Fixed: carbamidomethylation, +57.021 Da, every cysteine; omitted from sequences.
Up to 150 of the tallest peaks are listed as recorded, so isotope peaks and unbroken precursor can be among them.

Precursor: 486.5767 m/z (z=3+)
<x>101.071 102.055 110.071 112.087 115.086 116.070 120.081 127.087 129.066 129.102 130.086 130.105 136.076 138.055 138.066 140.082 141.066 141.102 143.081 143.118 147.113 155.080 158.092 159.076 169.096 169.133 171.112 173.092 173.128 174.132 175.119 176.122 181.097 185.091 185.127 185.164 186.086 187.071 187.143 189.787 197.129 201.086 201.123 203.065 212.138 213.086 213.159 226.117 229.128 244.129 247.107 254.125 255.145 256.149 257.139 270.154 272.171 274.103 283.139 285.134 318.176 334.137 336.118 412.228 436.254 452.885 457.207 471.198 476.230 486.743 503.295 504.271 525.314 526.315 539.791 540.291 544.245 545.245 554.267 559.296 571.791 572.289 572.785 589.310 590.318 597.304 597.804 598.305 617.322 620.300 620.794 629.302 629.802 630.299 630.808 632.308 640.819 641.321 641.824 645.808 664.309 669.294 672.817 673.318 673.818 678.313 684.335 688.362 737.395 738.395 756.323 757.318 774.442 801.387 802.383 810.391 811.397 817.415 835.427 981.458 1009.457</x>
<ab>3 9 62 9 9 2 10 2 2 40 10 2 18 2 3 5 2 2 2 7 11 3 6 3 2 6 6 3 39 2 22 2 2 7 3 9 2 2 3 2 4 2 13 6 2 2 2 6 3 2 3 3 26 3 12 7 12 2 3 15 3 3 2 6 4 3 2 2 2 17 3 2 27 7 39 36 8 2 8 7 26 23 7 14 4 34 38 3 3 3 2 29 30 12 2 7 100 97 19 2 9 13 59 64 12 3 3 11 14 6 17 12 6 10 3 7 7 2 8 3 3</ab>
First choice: ISDANRPDIGM[Oxidation]PR
How sure: confident, 99%
Mods: oxidation on M11 | Elemental formula: C59H100N20O21S | Calculated mass: 1456.7093 Da | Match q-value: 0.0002 | Neutral mass: 1456.708 Da
Fragment matches:
- y1 +R, 175.12
- y2 +P, 272.17
- y4 +GM[Oxidation], 476.23
- y5 +I, 589.31
- y7 +PD, 801.39
- y10(2+) +ANR, 571.79
- y11(2+) +D, 629.30
- y12(2+) +S, 672.82
- b2 +IS, 201.12
- y1-NH3, 158.09
- y2-NH3, 255.15
- y4-CH4SO, 412.23
- y5-CH4SO, 525.31
- y7-CH4SO, 737.40
- y10-CH4SO(2+), 539.79
- y11-CH4SO(2+), 597.30
- y11-H2O(2+), 620.30
- y11-NH3(2+), 620.79
- y12-CH4SO(2+), 640.82
- y12-NH3(2+), 664.31
- a2, 173.13
- internal-SDA, 274.10
- imm(R-NH3), 112.09
- a2 iso1, 174.13
- y1 iso1, 176.12
- y2-NH3 iso1, 256.15
- y5-CH4SO iso1, 526.32
- y10-CH4SO(2+) iso1, 540.29
- y10(2+) iso1, 572.29
- y5 iso1, 590.32
- y11-CH4SO(2+) iso1, 597.80
- y11-CH4SO(2+) iso2, 598.31
- y11(2+) iso1, 629.80
- y11(2+) iso2, 630.30
- y12-CH4SO(2+) iso1, 641.32
- y12-CH4SO(2+) iso2, 641.82
- y12(2+) iso1, 673.32
- y12(2+) iso2, 673.82
- y7-CH4SO iso1, 738.40
- y7 iso1, 802.38

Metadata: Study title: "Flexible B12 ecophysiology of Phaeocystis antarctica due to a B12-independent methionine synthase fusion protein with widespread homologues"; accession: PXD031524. Sampled organism(s): Phaeocystis antarctica. enzyme=trypsin. The peptides were measured on Q Exactive.